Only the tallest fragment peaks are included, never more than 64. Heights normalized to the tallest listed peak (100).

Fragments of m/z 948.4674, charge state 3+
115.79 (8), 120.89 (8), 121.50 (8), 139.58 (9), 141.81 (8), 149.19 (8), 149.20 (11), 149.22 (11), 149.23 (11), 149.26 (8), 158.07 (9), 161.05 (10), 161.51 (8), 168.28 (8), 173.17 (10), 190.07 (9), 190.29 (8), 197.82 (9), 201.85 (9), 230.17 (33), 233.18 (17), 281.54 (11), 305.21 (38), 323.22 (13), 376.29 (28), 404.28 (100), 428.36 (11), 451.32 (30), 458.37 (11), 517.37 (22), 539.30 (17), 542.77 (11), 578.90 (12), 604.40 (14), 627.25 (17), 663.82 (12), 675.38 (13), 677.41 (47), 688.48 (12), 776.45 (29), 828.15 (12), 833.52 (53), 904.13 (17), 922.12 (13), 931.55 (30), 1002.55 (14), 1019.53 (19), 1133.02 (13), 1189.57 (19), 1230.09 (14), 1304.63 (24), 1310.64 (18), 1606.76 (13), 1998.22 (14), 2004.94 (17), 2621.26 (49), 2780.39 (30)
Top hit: [TMTpro]-VISGDQDLEENM[Oxidation]DEDRPEK[TMTpro] [firm, 99%]
PTMs: a TMTpro tag on the N-terminus, oxidation on M12 and a TMTpro tag on K19; Mass error: +0.6 ppm; Explained intensity: 38%; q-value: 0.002; From protein: NudC domain-containing protein 1 (Nudcd1, Q6PIP5); Protein positions: 252-270; Taxon: Mus musculus; Residues the ladder does not order: G4-D5, Q6-D7, L8-D13, E14-D15, P17-E18
Peaks accounted for:
* 305.21 = intact tag
* 376.29 = a1
* 404.28 = b1
* 451.32 = y1
* 517.37 = b2
* 539.30 = y6++
* 604.40 = b3
* 677.41 = y3
* 776.45 = b5
* 833.52 = y4
* 1019.53 = b7

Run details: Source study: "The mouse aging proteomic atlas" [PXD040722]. Species sampled: Mus musculus. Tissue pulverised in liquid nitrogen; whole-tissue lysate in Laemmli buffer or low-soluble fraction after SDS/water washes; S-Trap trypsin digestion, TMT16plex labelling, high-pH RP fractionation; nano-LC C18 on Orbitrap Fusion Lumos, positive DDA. The peptides come from proteins digested with trypsin. Mass spectrometer: Orbitrap Fusion Lumos.